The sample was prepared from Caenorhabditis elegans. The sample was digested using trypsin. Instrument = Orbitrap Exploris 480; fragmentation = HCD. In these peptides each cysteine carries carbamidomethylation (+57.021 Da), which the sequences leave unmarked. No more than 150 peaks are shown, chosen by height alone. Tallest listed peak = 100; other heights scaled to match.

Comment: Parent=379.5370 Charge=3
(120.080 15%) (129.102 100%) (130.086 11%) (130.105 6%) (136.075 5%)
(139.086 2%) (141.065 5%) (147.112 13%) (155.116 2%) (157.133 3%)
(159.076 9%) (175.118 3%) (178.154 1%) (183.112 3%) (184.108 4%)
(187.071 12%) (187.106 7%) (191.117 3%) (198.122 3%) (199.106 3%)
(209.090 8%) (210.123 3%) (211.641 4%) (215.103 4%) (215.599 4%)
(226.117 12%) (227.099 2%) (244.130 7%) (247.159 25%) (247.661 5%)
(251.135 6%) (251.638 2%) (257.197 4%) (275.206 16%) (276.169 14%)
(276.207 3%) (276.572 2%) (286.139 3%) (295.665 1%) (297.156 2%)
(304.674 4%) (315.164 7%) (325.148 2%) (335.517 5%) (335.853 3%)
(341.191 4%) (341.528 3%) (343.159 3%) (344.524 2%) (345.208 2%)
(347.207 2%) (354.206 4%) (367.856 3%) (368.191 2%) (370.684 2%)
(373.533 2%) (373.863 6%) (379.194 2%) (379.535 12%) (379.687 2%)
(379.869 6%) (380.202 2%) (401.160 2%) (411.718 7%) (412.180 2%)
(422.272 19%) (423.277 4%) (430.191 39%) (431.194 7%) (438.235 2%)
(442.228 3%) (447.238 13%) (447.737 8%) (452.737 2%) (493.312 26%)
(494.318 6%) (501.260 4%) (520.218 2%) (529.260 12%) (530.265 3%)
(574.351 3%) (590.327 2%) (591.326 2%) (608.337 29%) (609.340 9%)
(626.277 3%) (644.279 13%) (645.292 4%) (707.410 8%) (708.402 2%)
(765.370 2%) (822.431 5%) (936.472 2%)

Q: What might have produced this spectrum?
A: DKADVDAFKK
Estimated confidence: almost certain, 99%
Other possibilities: nothing close

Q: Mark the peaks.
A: 129.102 y1-H2O, 430.191 b4, 608.337 y5, 493.312 y4, 247.159 y4 2+, 422.272 y3, 275.206 y2, 120.080 immonium F, 276.169 internal FK, 447.238 y8 2+, 147.112 y1, 644.279 b6, 187.071 internal AD, 379.535 prec 3+, 226.117 b2-H2O, 529.260 b5, 130.086 y1-NH3, 159.076 internal AD-CO, 609.340 y5 isotope, 447.737 y8 2+ isotope, 707.410 y6, 244.130 b2, 187.106 internal DV-CO, 315.164 b3, 431.194 b4 isotope, 411.718 y7 2+, 494.318 y4 isotope, 130.105 y1-H2O isotope, 379.869 prec 3+ isotope, 373.863 prec-NH3 3+, 822.431 y7, 247.661 y4 2+ isotope, 211.641 y3 2+, 257.197 y2-H2O, 354.206 y6 2+, 304.674 y5 2+, 501.260 a5, 215.599 b4 2+, 423.277 y3 isotope, 215.103 internal DV, 341.191 y9 3+, 530.265 b5 isotope, 286.139 internal ADV, 276.207 y2 isotope, 341.528 y9 3+ isotope, 626.277 b6-H2O, 297.156 b3-H2O, 590.327 y5-H2O, 380.202 prec 3+ 2nd isotope, 438.235 y8-H2O 2+, 412.180 b4-H2O, 373.533 prec-H2O 3+, 347.207 internal AFK, 227.099 b2-NH3, 295.665 y5-H2O 2+